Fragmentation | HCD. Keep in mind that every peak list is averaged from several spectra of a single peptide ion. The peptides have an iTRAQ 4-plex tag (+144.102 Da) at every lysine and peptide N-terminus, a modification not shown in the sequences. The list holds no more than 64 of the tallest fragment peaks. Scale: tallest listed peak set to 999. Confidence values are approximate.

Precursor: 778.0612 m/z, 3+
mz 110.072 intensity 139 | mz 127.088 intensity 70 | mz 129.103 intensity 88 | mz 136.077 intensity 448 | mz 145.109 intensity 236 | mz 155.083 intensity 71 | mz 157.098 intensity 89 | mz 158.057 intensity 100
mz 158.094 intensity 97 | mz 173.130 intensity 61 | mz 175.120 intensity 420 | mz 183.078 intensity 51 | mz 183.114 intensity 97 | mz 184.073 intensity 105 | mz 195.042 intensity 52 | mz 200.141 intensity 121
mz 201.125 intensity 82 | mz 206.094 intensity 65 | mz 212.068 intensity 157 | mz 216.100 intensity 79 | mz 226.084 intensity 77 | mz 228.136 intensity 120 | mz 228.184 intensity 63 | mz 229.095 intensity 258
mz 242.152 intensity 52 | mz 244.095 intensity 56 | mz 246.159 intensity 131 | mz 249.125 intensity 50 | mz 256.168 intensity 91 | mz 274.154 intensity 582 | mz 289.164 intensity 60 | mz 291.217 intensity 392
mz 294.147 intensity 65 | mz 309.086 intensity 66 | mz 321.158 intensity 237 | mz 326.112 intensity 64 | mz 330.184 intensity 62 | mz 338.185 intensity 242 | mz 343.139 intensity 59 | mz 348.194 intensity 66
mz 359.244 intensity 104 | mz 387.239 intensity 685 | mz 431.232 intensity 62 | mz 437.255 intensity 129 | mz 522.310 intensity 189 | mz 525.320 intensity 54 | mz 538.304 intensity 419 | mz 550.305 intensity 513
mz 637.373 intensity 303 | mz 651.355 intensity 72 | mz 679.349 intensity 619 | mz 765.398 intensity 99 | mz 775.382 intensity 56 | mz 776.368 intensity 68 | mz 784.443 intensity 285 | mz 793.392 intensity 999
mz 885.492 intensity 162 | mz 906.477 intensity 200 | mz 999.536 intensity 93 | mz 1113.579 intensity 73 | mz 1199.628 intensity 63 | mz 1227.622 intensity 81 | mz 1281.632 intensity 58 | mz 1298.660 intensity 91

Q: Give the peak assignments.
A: 175.120 [y1 +R]; 338.185 [y2 +Y]; 437.255 [y3 +V]; 538.304 [y4 +T]; 637.373 [y5 +V]; 784.443 [y6 +F]; 885.492 [y7 +T]; 999.536 [y8 +N]; 1113.579 [y9 +N]; 1227.622 [y10 +N]; 1298.660 [y11 +A]; 274.154 [b1 +E]; 387.239 [b2 +I]; 550.305 [b3 +Y]; 679.349 [b4 +E]; 793.392 [b5 +N]; 906.477 [b6 +I]; 158.094 [y1-17]; 321.158 [y2-17]; 1281.632 [y11-17]; 775.382 [b5-18]; 776.368 [b5-17]; 246.159 [a1]; 359.244 [a2]; 522.310 [a3]; 651.355 [a4]; 765.398 [a5]; 173.130 [internal VT-28]; 183.114 [internal VT-18]; 200.141 [internal NI-28]; 201.125 [internal VT]; 216.100 [internal NT]; 226.084 [internal EN-18]; 228.136 [internal NI]; 229.095 [internal NN]; 242.152 [internal IQ]; 244.095 [internal EN]; 249.125 [internal TF]; 330.184 [internal TFV-18]; 343.139 [internal NNN]; 348.194 [internal TFV]; 136.077 [Y immonium]; 145.109 [intact tag]

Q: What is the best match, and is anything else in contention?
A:
#1 EIYENIQANNNTFVTVYR, 0.99